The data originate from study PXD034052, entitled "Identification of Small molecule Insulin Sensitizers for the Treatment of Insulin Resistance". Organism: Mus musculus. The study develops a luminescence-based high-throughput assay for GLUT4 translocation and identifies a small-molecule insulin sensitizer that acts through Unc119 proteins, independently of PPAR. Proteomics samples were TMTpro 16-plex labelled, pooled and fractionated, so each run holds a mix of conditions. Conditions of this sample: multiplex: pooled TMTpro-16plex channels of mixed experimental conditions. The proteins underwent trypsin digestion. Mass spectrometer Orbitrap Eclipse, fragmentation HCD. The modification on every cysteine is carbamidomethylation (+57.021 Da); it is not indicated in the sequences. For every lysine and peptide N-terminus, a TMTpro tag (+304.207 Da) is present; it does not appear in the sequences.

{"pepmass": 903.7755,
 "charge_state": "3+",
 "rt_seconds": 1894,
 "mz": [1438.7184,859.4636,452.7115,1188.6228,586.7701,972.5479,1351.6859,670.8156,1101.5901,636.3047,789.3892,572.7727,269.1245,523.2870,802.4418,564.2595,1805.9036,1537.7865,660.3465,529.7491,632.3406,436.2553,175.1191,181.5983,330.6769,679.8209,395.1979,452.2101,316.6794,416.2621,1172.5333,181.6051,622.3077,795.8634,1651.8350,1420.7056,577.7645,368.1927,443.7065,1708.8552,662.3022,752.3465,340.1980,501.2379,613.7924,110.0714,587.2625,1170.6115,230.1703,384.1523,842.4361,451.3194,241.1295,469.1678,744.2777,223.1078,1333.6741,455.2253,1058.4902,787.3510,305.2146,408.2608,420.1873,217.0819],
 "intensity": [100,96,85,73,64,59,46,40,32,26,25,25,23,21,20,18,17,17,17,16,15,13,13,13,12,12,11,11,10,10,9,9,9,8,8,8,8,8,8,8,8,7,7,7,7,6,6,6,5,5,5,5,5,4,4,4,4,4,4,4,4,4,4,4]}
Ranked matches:
1. MSHEDPGNVSYSEIGGLSEQIR [0.99]
Modified residues: only the fixed ones; Calculated mass: 2708.3036 Da; Mass error: +0.4 ppm; Bond coverage: 18 of 21; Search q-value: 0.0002; Protein match: 26S proteasome regulatory subunit 10B (Psmc6, P62334); Residues: 122-143; Protein's organism: Mus musculus; Measured neutral mass: 2708.305 Da; Specificity: one end was not made by the enzyme; Residues whose order the peaks leave open: G16-L17, S18-E19, Q20-I21
Ions assigned: 175.1191 is y_1 +R, 416.2621 is y_3 +QI, 632.3406 is y_5 +SE, 802.4418 is y_7 +GL, 859.4636 is y_8 +G, 972.5479 is y_9 +I, 1101.5901 is y_10 +E, 1188.6228 is y_11 +S, 1351.6859 is y_12 +Y, 1438.7184 is y_13 +S, 1537.7865 is y_14 +V, 1651.8350 is y_15 +N, 1708.8552 is y_16 +G, 1805.9036 is y_17 +P, 436.2553 is b_1 +M, 523.2870 is b_2 +S, 660.3465 is b_3 +H, 330.6769 is b_3^2+, 789.3892 is b_4 +E, 395.1979 is b_4^2+, 452.7115 is b_5^2+ +D, 501.2379 is b_6^2+ +P, 1058.4902 is b_7 +G, 529.7491 is b_7^2+, 1172.5333 is b_8 +N, 586.7701 is b_8^2+, 636.3047 is b_9^2+ +V, 679.8209 is b_10^2+ +S, 842.4361 is y_8-NH3, 1170.6115 is y_11-H2O, 1333.6741 is y_12-H2O, 1420.7056 is y_13-H2O, 443.7065 is b_5-H2O^2+, 577.7645 is b_8-H2O^2+, 670.8156 is b_10-H2O^2+, 752.3465 is b_11-H2O^2+, 795.8634 is b_12-H2O^2+, 408.2608 is a_1, 217.0819 is SE internal, 269.1245 is PGN internal, 368.1927 is PGNV internal, 384.1523 is DPGN internal, 455.2253 is PGNVS internal, 469.1678 is SHED internal, 110.0714 is immonium H, 305.2146 is tag ion